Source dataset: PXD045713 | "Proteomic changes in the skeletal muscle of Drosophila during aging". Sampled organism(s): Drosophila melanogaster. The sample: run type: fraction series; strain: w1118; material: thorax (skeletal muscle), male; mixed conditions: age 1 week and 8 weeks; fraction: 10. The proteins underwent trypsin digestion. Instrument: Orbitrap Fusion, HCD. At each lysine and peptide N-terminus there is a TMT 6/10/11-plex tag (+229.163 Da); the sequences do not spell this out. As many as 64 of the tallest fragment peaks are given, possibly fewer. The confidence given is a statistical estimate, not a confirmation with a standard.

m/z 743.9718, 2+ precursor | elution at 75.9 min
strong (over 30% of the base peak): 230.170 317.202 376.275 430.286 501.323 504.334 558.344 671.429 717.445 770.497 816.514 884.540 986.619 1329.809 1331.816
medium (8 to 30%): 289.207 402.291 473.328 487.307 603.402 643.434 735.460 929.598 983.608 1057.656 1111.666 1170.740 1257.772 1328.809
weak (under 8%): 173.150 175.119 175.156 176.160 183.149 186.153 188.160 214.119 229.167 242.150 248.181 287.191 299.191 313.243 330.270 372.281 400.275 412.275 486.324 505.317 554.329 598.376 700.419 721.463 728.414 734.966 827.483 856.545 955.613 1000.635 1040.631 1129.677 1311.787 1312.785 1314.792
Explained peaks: 230.17 = cleaved tag; 558.34 = b_4; 671.43 = b_5; 376.28 = y_1; 317.20 = b_1; 717.45 = y_4; 884.54 = b_7; 504.33 = y_2; 430.29 = b_2; 816.51 = y_5; 501.32 = b_3; 770.50 = b_6; 986.62 = y_7; 643.43 = a_5; 1057.66 = y_8; 603.40 = y_3; 983.61 = b_8; 402.29 = a_2; 735.46 = prec-NH3++; 289.21 = a_1; 1111.67 = b_9; 1170.74 = y_9; 473.33 = a_3; 929.60 = y_6; 487.31 = y_2-NH3; 734.97 = prec-H2O++; 700.42 = y_4-NH3; 955.61 = a_8; 412.28 = b_2-H2O; 856.55 = a_7; 214.12 = internal-VN; 486.32 = y_2-H2O; 242.15 = internal-LAG; 1040.63 = y_8-NH3
Potential peptides:
- SLAGIVNVQK (prob. 99%)
Calculated monoisotopic mass: 1485.9285 Da
Precursor error: +0.4 ppm
Cleavages seen: 9 of 9
Protein's organism: Drosophila melanogaster
Stretches of unproven order: none